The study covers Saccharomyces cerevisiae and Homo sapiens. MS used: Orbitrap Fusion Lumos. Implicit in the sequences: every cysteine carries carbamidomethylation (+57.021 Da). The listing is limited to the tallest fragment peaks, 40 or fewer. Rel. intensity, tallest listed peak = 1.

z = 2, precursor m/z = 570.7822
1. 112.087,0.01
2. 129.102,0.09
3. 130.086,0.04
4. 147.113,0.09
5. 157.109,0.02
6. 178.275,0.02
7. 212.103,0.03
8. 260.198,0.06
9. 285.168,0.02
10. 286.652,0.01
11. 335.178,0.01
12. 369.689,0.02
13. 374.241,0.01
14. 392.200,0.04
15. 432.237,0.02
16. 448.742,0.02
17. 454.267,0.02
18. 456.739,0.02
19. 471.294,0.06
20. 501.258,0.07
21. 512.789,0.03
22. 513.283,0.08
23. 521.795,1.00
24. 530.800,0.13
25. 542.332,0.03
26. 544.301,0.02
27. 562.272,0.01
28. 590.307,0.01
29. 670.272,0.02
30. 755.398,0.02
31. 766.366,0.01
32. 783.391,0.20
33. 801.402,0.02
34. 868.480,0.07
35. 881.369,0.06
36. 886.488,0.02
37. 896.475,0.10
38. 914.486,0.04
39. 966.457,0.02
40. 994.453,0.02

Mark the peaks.
147.113 (y1), 260.198 (y2), 783.391 (y6), 392.200 (y6²⁺), 896.475 (y7), 448.742 (y7²⁺), 881.369 (b7), 994.453 (b8), 129.102 (y1-H2O), 130.086 (y1-NH3), 766.366 (y6-NH3), 966.457 (a8), 521.795 (precursor-H3PO4²⁺), 562.272 (precursor-NH3²⁺)

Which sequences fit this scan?
EDLVS[+79.9663]EKLK (prob. 95%)